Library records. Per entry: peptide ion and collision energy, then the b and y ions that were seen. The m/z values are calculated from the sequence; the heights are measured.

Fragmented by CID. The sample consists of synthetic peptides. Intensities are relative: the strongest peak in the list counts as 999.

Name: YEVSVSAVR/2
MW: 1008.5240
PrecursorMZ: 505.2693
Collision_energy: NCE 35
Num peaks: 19
175.119 16 y1
266.166 32 y5²⁺
274.187 26 y2
293.113 657 b2
309.682 2 y6²⁺
345.224 66 y3
359.216 21 y7²⁺
392.182 234 b3
423.738 5 y8²⁺
432.257 362 y4
479.214 62 b4
531.325 131 y5
578.282 85 b5
618.357 559 y6
665.314 19 b6
717.425 999 y7
736.351 7 b7
835.420 12 b8
846.468 27 y8

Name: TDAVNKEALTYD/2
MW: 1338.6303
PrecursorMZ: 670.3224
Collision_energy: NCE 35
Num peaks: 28
217.082 85 b2
288.119 168 b3
297.108 612 y2
315.166 2 b6²⁺
387.187 133 b4
398.156 372 y3
415.206 13 b8²⁺
420.211 1 y7²⁺
471.748 16 b9²⁺
501.230 73 b5
511.240 218 y4
522.272 144 b10²⁺
562.285 31 y10²⁺
582.277 85 y5
603.804 363 b11²⁺
619.799 10 y11²⁺
629.325 92 b6
711.320 60 y6
758.368 117 b7
829.405 313 b8
839.415 120 y7
942.489 999 b9
953.457 413 y8
1043.537 859 b10
1052.526 79 y9
1123.563 83 y10
1206.600 5 b11
1238.590 2 y11

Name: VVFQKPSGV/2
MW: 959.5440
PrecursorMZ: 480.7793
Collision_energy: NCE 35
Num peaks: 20
175.108 5 y2
199.144 297 b2
244.147 1 y5²⁺
262.140 5 y3
308.177 1 y6²⁺
346.213 63 b3
350.213 2 b6²⁺
359.193 68 y4
381.711 825 y7²⁺
422.240 16 b8²⁺
431.245 52 y8²⁺
474.271 11 b4
487.287 128 y5
602.366 34 b5
615.346 143 y6
699.419 4 b6
762.414 999 y7
786.451 11 b7
843.472 13 b8
861.483 23 y8

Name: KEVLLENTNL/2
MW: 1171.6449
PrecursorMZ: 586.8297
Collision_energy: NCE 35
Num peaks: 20
246.145 197 y2
258.145 227 b2
292.194 2 b5²⁺
347.193 155 y3
357.213 511 b3
413.737 20 b7²⁺
461.235 522 y4
464.261 90 b8²⁺
470.297 847 b4
521.282 502 b9²⁺
583.381 13 b5
590.278 21 y5
703.362 523 y6
712.424 999 b6
816.446 359 y7
826.467 234 b7
915.515 83 y8
927.515 381 b8
1041.557 153 b9
1044.557 7 y9

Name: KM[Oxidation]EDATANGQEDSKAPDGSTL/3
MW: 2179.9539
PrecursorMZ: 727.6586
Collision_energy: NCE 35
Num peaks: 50
233.150 21 y2
276.138 14 b2
296.126 7 b5²⁺
320.182 13 y3
377.203 10 y4
382.168 13 b7²⁺
405.180 15 b3
438.227 42 y9²⁺
439.190 29 b8²⁺
467.700 40 b9²⁺
492.230 26 y5
495.741 13 y10²⁺
520.207 22 b4
531.730 77 b10²⁺
560.262 49 y11²⁺
589.283 483 y6
591.244 86 b5
596.251 246 b11²⁺
624.291 63 y12²⁺
652.802 116 y13²⁺
653.764 246 b12²⁺
660.320 233 y7
692.292 85 b6
697.280 149 b13²⁺
709.823 599 y14²⁺
745.342 37 y15²⁺
761.328 303 b14²⁺
763.329 70 b7
788.415 209 y8
795.866 30 y16²⁺
796.846 999 b15²⁺
831.384 11 y17²⁺
845.373 107 b16²⁺
875.447 100 y9
877.372 82 b8
902.886 22 b17²⁺
931.397 155 b18²⁺
934.393 19 b9
953.419 20 y19²⁺
974.913 281 b19²⁺
990.474 161 y10
1025.437 126 b20²⁺
1026.937 63 y20²⁺
1062.452 39 b10
1119.516 89 y11
1191.495 16 b11
1247.575 5 y12
1304.596 9 y13
1306.522 8 b12
1393.554 5 b13